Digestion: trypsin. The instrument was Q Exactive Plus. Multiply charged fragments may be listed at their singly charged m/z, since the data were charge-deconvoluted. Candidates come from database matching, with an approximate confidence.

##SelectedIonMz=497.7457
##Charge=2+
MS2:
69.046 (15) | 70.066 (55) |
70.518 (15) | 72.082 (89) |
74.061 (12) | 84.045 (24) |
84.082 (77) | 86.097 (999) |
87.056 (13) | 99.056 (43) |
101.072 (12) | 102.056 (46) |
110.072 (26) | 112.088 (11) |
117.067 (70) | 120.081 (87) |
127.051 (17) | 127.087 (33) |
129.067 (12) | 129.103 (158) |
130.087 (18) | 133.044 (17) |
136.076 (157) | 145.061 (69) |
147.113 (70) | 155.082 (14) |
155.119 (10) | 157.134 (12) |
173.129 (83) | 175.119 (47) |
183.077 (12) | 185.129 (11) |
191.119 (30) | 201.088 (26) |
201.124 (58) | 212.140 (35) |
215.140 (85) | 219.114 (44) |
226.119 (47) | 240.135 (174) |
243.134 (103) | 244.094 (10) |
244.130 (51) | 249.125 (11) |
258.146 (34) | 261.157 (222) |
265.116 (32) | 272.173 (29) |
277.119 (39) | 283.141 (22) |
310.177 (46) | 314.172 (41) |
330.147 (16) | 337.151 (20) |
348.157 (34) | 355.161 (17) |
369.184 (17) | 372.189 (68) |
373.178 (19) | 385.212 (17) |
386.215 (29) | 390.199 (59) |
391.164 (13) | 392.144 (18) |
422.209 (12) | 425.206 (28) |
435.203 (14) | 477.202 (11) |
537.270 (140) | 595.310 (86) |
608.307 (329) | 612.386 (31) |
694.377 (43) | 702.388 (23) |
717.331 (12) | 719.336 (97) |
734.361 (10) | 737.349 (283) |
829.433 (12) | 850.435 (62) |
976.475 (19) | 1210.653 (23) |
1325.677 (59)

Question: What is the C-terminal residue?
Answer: Residue: lysine (K).

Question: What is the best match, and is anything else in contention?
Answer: GSLEAFENK
Conf.: 0.99
Alternative assignments: nothing close

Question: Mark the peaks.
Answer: 147.113 y1; 261.157 y2; 390.199 y3; 537.270 y4; 608.307 y5; 737.349 y6; 850.435 y7; 145.061 b2; 258.146 b3; 129.103 y1-H2O; 130.087 y1-NH3; 244.130 y2-NH3; 372.189 y3-H2O; 719.336 y6-H2O; 127.051 b2-H2O; 240.135 b3-H2O; 117.067 a2; 173.129 int(SL-CO); 183.077 int(EA-H2O); 191.119 int(AF-CO); 201.088 int(EA); 201.124 int(SL); 215.140 int(LE-CO); 219.114 int(AF); 243.134 int(LE); 244.094 int(EN); 249.125 int(FE-CO); 277.119 int(FE); 314.172 int(LEA); 330.147 int(EAF-H2O); 348.157 int(EAF); 391.164 int(FEN); 477.202 int(EAFE); 84.045 E-H2O immonium; 84.082 K-NH3 immonium; 86.097 L/I immonium; 87.056 N immonium; 102.056 E immonium; 120.081 F immonium

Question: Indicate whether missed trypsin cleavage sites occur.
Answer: No site was missed.

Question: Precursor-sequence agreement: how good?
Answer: That is an error of +0.1 ppm, since the calculated m/z is 497.7456.

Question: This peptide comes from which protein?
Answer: 2,3-bisphosphoglycerate-independent phosphoglycerate mutase (gpmM, A0A7H8UAN9), residues 164 to 172.

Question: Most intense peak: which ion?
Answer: mz=86.097; ion=L/I immonium; description=the immonium ion of leucine or isoleucine